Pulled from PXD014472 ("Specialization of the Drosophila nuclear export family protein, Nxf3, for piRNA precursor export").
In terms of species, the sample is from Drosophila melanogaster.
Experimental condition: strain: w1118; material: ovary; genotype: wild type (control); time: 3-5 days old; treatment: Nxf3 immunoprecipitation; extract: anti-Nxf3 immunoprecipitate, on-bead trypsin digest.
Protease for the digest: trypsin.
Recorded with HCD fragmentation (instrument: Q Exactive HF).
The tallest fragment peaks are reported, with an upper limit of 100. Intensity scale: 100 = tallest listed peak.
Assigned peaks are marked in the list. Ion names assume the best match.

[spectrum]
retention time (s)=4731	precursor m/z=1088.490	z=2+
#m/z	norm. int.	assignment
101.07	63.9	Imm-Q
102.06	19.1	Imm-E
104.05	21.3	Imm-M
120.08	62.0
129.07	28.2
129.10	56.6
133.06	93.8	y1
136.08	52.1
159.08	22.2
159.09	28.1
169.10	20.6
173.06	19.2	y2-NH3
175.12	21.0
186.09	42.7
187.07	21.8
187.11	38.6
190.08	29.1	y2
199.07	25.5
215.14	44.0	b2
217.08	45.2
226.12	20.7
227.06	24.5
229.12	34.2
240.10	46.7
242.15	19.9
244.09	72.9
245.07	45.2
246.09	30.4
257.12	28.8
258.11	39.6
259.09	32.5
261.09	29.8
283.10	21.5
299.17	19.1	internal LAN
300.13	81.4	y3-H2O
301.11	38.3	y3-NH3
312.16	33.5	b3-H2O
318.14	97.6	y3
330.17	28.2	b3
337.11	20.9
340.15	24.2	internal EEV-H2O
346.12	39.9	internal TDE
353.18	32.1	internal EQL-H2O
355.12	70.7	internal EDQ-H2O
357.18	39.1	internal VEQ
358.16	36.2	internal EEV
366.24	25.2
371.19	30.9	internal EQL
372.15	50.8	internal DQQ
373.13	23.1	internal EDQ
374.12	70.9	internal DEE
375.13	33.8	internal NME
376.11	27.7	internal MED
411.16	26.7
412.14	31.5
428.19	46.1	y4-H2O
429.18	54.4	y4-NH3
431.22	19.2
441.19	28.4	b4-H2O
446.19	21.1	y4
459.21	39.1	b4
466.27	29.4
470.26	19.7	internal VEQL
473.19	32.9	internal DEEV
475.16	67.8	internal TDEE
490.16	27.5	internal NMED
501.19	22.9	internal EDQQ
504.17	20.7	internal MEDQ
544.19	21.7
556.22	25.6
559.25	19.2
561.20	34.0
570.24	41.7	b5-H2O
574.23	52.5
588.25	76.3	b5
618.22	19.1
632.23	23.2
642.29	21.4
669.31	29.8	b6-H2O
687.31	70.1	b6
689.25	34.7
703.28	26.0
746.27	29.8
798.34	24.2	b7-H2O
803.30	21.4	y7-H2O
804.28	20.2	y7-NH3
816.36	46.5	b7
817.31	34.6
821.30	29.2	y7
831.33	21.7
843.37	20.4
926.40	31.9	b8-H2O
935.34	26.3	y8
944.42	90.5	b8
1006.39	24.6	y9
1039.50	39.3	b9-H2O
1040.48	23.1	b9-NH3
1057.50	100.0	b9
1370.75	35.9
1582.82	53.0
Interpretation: LTDEEVEQLLANMEDQQGN (prob. 0.99)
Elemental formula: C88H142N24O38S | Calculated mass: 2174.9638 Da | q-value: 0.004 | Taxon: Drosophila melanogaster | Residues whose order the peaks leave open: L1-T2, M13-D15